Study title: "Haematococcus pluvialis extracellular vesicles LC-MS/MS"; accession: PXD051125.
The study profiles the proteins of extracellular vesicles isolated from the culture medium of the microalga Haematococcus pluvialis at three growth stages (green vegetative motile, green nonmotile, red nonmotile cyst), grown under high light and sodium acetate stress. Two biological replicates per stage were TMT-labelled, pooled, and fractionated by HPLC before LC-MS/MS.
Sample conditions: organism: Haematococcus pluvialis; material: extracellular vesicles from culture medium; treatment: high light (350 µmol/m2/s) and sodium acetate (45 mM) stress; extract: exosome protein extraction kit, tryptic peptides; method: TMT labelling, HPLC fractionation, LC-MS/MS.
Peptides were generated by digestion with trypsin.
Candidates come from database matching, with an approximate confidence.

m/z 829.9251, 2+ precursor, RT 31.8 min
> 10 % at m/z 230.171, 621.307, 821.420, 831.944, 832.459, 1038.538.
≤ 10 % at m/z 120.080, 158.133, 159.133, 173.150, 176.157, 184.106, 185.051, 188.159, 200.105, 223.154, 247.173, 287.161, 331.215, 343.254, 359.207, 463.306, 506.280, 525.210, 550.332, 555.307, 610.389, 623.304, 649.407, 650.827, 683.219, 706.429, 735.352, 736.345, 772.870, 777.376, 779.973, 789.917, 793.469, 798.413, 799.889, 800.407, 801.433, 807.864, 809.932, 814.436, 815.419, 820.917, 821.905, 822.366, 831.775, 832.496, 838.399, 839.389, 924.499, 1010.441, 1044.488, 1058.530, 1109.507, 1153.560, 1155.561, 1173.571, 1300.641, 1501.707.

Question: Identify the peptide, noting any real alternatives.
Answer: (tmt)-EFDNMSGVSSK(tmt), confident, 99%

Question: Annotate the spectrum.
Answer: 463.31 y2 | 550.33 y3 | 649.41 y4 | 706.43 y5 | 793.47 y6 | 924.50 y7 | 1038.54 y8 | 1153.56 y9 | 1300.64 y10 | 650.83 y10++ | 359.21 b1 | 506.28 b2 | 621.31 b3 | 735.35 b4 | 1010.44 b7 | 1109.51 b8 | 331.22 a1 | 820.92 p-H2O++ | 821.42 p-NH3++ | 120.08 F immonium | 230.17 intact tag

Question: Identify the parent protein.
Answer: PHB domain-containing protein (HaLaN_13128, A0A699Z286, Haematococcus lacustris), residues 220 to 230; the same sequence is also encoded elsewhere (other genes: 1).

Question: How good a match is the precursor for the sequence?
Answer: Theoretical m/z 829.9266; mass error -1.8 ppm.

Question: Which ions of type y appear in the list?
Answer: y2, y3, y4, y5, y6, y7, y8, y9 and y10.

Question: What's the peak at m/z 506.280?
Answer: The peak at m/z 506.280 belongs to b2, i.e. the first 2 residues (EF), charge 1+.